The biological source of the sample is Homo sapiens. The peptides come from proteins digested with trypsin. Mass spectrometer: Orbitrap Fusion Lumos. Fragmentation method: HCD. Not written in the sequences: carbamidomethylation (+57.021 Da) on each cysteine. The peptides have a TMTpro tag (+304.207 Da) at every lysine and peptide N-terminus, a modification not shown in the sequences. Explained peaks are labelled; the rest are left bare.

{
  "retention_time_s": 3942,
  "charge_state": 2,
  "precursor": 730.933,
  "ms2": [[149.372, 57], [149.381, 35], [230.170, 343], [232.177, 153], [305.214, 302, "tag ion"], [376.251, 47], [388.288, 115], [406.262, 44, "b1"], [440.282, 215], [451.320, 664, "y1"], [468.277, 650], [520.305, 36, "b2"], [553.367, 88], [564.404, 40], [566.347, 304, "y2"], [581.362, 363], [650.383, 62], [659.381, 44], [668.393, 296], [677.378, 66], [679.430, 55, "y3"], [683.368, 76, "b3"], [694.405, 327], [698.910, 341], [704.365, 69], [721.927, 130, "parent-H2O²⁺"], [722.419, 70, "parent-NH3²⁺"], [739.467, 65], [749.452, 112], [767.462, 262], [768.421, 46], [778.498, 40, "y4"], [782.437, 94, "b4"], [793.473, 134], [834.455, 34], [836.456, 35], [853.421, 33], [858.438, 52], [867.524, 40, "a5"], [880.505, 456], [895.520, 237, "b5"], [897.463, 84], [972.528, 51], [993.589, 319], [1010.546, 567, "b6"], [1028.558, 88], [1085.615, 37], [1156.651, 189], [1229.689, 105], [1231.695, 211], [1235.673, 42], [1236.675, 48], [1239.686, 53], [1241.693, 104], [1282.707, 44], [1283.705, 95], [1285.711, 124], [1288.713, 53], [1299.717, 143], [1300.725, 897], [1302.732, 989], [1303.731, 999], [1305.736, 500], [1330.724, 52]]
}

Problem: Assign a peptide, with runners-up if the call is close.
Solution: TNYVIDK
Match probability: 99%